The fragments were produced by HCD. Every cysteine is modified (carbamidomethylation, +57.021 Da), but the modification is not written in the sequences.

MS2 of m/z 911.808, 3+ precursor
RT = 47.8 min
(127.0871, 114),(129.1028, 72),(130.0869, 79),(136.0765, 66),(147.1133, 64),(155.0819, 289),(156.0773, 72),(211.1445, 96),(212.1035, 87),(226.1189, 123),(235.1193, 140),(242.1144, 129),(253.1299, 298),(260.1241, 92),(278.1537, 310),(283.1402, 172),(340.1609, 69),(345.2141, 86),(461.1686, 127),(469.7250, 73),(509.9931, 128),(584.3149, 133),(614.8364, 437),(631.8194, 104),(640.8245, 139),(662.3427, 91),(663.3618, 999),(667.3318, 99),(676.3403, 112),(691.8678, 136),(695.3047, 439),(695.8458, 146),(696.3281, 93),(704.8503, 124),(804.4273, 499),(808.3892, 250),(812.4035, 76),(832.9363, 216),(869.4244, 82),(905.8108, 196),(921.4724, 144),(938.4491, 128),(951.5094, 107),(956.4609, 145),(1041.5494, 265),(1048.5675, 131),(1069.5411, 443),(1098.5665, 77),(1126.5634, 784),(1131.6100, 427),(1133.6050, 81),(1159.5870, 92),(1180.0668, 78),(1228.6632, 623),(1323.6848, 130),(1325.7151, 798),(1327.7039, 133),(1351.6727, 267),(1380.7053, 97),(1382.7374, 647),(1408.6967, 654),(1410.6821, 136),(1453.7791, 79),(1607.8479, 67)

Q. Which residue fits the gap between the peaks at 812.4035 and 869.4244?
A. The gap equals 57.0209 and corresponds to glycine (G), which has a residue mass of 57.0215.

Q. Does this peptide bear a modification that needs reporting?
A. No, nothing to report.

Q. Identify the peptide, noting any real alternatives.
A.
1. GRGEALGGGGGSLGPGAGPPPLLLGSASDMK, very strong

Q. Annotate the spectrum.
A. int(GP-CO) at 127.0871, y1-H2O at 129.1028, y1-NH3 at 130.0869, y1 at 147.1133, int(GP) at 155.0819, int(PL) at 211.1445, int(GPG) at 212.1035, int(PGA) at 226.1189, y2 at 278.1537, int(GPGA) at 283.1402, b12-H2O++ at 469.7250, b6 at 584.3149, y12++ at 614.8364, b16-H2O++ at 631.8194, b16++ at 640.8245, y13++ at 663.3618, b17-H2O++ at 667.3318, b17++ at 676.3403, y14++ at 691.8678, y7 at 695.3047, b18-H2O++ at 695.8458, b18++ at 704.8503, y17++ at 804.4273, y8 at 808.3892, b10 at 812.4035, y18++ at 832.9363, b11 at 869.4244, parent-H2O+++ at 905.8108, y9 at 921.4724, b12-H2O at 938.4491, b12 at 956.4609, a13 at 1041.5494, b25++ at 1048.5675, b13 at 1069.5411, a14 at 1098.5665, b14 at 1126.5634, y11 at 1131.6100, y12 at 1228.6632, a17 at 1323.6848, y13 at 1325.7151, b17 at 1351.6727, a18 at 1380.7053, y14 at 1382.7374, b18 at 1408.6967, y15 at 1453.7791, y17 at 1607.8479

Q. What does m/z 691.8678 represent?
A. m/z 691.8678: y14++, the last 14 residues (GPPPLLLGSASDMK), charge 2+.

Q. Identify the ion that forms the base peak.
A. The ion at m/z 663.3618 is y13++, corresponding to the last 13 residues (PPPLLLGSASDMK), charge 2+.

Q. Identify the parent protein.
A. Protein FAM43A (FAM43A, Q8N2R8), residues 320 to 350.

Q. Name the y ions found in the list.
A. y1, y2, y7, y8, y9, y11, y12, y13, y14, y15, y17 and y18.